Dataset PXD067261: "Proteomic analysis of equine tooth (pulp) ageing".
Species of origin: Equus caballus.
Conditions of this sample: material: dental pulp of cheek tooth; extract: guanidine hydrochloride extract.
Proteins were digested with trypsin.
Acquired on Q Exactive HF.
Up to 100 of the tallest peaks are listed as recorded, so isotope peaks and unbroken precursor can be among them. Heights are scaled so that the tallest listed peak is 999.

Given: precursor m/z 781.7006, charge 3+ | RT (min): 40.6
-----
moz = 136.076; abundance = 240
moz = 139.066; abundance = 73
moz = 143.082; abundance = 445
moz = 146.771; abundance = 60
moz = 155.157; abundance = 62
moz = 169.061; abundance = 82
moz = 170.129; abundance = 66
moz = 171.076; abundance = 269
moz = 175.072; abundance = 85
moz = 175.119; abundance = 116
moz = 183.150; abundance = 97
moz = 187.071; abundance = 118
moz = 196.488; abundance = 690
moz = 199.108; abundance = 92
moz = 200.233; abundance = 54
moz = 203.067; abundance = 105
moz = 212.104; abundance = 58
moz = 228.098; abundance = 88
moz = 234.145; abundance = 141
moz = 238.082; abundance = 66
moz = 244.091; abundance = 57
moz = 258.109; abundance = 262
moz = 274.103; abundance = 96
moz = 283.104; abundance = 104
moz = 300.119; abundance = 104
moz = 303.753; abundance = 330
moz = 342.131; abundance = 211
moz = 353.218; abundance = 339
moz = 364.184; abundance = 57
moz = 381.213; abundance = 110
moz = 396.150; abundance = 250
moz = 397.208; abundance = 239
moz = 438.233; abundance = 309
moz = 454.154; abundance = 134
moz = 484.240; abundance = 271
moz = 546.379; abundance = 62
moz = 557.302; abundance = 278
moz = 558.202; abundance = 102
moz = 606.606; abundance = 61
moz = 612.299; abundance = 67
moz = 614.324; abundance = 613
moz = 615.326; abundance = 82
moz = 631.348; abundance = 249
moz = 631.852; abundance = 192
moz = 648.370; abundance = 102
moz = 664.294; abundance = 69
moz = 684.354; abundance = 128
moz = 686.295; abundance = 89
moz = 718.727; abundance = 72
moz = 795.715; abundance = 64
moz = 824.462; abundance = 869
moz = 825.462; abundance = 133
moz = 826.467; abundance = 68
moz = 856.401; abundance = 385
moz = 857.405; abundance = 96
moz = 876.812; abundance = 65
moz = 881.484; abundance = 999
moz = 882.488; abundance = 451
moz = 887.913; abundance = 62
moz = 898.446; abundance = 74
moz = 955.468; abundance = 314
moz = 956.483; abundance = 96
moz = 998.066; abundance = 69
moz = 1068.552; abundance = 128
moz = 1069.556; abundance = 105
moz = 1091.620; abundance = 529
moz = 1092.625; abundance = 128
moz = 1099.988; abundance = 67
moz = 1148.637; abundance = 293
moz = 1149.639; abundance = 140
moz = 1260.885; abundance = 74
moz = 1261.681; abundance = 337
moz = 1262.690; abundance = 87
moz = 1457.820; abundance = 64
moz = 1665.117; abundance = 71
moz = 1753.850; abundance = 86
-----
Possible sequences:
1. AADSSSAPEDSEKLVGDTVSYSK (90%)
Elemental formula: C97H155N25O42
Error: +1.6 ppm
Intensity explained: 25%
Bonds covered: 10 of 22
Residues the ladder does not order: S4-A7, P8-K13, G16-D17, T18-V19, S22-K23
Peaks accounted for: 143.082 (b2) | 856.401 (y8) | 955.468 (y9) | 484.240 (y4) | 258.109 (b3) | 136.076 (imm. Y) | 397.208 (y3) | 342.131 (internal PED) | 234.145 (y2) | 1068.552 (y10) | 684.354 (y6) | 1069.556 (y10 isotope) | 558.202 (internal PEDSE) | 274.103 (internal ADS) | 857.405 (y8 isotope) | 199.108 (y3^2) | 686.295 (b14-NH3^2) | 1753.850 (y16)